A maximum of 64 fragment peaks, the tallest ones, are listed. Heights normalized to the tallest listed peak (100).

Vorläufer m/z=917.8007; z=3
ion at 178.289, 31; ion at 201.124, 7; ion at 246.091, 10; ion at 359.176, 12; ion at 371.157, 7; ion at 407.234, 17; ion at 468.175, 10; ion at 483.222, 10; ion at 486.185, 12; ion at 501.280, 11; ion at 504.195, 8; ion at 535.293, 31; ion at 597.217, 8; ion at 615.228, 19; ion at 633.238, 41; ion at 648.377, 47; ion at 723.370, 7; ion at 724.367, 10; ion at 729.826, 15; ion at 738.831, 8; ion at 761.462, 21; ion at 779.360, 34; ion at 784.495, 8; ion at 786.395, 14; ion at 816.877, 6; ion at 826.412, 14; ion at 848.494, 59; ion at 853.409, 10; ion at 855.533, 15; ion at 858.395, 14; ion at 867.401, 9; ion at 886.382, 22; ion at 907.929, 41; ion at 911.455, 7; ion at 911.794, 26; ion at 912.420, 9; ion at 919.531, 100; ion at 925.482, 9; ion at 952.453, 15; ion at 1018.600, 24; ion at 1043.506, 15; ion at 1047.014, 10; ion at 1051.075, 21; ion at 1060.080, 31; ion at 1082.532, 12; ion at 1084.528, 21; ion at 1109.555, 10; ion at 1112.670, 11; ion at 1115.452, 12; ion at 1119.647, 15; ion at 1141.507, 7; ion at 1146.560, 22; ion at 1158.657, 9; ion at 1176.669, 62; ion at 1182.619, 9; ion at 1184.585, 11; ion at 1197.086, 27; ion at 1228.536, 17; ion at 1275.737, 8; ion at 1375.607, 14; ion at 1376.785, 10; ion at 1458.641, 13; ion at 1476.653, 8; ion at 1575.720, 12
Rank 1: EASTDEPGVNDLFTVGTVASILQM(ox)LK, 0.99
Modified residues: oxidation on M24
Calculated monoisotopic mass: 2750.3684 Da
Error: +4.3 ppm
Bonds covered: 16 of 25
From protein: Lon protease (lon, P0A9M0)
Precursor neutral mass: 2750.380 Da
Peak assignments:
201.124  int. TV
371.157  b4-H2O
407.234  y3
483.222  int. PGVND
486.185  b5-H2O
504.195  b5
535.293  y4
615.228  b6-H2O
633.238  b6
648.377  y5
761.462  y6
784.495  y7-CH4SO
848.494  y7
855.533  y8-CH4SO
886.382  b9
911.794  precursor-H2O+++
919.531  y8
1018.600  y9
1051.075  y20-H2O++
1060.080  y20++
1112.670  y11-CH4SO
1115.452  b11
1119.647  y10
1158.657  y11-H2O
1176.669  y11
1228.536  b12
1275.737  y12
1375.607  b13
1376.785  y13
1458.641  b14-H2O
1476.653  b14
1575.720  b15

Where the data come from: Sample species: Escherichia coli. The study examines how the 30S ribosomal subunit is recruited to mRNAs by ribosomal protein bS1 and RNA polymerase, combining cryo-EM, single-molecule fluorescence and whole-cell cross-linking mass spectrometry. These runs are peptide size-exclusion fractions of one cross-linked E. coli sample enriched by RNA polymerase (RpoB) pull-down, each injected once or twice. Sample conditions: fraction: peptide SEC fraction 7. The sample was digested using trypsin. Instrument used: Orbitrap Fusion Lumos. Fragmentation used: HCD.